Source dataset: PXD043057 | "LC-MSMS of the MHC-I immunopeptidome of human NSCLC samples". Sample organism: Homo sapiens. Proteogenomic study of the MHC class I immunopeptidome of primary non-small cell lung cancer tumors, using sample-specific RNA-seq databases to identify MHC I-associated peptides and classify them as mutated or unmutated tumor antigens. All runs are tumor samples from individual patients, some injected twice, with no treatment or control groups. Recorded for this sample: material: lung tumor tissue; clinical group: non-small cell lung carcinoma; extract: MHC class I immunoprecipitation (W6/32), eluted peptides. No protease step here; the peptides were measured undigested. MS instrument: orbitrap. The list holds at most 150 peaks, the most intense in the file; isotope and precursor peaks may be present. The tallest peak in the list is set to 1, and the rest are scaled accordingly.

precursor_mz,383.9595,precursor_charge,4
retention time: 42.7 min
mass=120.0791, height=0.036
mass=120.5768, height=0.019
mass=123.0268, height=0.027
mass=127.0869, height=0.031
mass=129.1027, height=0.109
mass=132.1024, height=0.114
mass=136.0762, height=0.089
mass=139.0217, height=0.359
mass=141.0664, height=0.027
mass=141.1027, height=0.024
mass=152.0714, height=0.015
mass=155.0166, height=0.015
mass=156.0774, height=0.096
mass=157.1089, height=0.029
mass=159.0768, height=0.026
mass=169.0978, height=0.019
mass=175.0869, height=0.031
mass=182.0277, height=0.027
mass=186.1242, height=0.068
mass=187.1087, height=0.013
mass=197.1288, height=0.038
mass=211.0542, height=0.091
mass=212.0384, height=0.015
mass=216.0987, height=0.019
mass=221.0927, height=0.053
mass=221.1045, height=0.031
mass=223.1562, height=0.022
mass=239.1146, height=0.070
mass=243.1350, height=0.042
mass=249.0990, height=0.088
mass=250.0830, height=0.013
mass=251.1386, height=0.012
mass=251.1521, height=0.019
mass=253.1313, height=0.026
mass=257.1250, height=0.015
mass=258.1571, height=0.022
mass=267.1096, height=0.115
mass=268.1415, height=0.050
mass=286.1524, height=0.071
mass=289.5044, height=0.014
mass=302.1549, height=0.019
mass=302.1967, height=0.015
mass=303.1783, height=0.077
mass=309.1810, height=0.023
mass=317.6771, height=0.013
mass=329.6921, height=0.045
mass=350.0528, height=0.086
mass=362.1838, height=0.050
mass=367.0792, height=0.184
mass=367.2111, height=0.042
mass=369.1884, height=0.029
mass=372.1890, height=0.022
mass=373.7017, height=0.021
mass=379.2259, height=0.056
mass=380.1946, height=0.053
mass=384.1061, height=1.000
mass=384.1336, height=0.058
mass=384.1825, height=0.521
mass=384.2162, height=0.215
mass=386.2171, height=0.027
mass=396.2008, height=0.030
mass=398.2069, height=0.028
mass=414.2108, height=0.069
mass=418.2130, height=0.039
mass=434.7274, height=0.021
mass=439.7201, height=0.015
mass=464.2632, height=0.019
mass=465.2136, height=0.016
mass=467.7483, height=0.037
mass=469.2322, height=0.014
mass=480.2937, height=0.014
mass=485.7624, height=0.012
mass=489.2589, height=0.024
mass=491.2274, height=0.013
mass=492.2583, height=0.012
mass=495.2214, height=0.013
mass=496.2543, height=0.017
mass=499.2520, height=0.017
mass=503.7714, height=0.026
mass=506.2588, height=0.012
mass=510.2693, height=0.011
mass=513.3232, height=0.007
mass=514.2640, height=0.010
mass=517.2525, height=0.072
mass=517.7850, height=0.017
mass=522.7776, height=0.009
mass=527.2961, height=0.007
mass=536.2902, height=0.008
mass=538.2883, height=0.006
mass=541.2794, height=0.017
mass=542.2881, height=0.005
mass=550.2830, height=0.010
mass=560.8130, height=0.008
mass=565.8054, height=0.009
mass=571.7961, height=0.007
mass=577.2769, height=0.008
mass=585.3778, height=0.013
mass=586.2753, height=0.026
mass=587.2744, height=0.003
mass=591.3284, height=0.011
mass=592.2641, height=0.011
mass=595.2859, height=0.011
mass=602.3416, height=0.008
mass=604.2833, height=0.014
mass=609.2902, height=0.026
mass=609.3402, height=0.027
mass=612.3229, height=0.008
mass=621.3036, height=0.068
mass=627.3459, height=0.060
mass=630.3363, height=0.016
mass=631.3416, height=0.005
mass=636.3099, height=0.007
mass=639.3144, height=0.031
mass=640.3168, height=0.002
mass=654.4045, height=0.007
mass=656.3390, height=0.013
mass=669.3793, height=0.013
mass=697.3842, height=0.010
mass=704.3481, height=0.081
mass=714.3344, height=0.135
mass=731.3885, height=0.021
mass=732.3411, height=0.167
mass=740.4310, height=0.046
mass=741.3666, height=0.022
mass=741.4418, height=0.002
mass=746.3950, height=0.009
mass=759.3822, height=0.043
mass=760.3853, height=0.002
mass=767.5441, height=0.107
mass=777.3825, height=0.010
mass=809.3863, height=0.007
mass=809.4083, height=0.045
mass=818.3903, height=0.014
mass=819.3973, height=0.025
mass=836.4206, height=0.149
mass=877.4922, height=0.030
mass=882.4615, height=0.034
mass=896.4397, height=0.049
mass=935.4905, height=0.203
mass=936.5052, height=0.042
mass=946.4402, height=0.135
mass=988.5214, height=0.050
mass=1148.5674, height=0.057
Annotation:
y1	132.1024
y2-H2O	243.1350
a2	258.1571
b2-H2O	268.1415
b2	286.1524
y3-H2O	380.1946
a3	386.2171
b3-H2O	396.2008
y3	398.2069
b3	414.2108
y4	499.2520
y8++	503.7714
b4-NH3	510.2693
b4	527.2961
y5-H2O	609.3402
y5	627.3459
b5-NH3	639.3144
b5-NH3 isotope	640.3168
b5	656.3390
y6	740.4310
y7	877.4922
y8-H2O	988.5214
Putative peptide: REQLEHIKTHEL
Estimated probability: 0.99
Modified residues: none | Chemical formula: C66H109N21O21 | Theoretical neutral mass: 1531.8107 Da | Precursor error: -1.2 ppm | Intensity explained: 12% | Cleavages seen: 9 of 11 | Protein: Tyrosine-protein kinase CSK (CSK, P41240) | Residues: 437-448 | Organism: Homo sapiens | Measured neutral mass: 1531.809 Da | Residues whose order the peaks leave open: R1-E2, H10-E11